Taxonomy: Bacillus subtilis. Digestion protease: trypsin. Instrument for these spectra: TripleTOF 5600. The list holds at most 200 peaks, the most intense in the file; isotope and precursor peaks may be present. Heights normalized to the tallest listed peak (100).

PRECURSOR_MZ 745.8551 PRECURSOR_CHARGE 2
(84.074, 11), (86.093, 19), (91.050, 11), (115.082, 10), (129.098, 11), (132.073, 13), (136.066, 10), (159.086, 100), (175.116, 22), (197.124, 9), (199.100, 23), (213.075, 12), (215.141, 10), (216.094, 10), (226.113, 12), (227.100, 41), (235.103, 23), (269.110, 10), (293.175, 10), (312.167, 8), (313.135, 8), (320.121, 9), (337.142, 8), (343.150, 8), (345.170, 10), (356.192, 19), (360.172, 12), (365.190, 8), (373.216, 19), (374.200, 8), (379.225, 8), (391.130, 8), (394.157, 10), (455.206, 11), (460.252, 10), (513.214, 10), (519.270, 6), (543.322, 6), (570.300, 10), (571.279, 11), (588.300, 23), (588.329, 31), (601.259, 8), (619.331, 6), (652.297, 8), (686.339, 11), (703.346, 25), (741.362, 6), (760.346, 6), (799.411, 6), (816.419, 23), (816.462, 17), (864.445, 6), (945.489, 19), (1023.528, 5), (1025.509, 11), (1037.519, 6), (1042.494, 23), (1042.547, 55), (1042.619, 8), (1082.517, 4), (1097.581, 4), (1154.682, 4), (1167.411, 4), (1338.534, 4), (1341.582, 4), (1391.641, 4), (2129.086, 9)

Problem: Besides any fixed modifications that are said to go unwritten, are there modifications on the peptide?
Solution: The answer is no.

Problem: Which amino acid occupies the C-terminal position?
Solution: Arginine, written R.

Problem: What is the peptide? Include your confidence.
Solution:
1. DFWPELDQSPTR 99%

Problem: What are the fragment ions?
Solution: 175.116 is y1 | 235.103 is a2 | 356.192 is y3-NH3 | 373.216 is y3 | 460.252 is y4 | 570.300 is y5-H2O | 571.279 is y5-NH3 | 588.300 is y5 | 703.346 is y6 | 816.419 is y7 | 1025.509 is y9-NH3 | 1042.494 is y9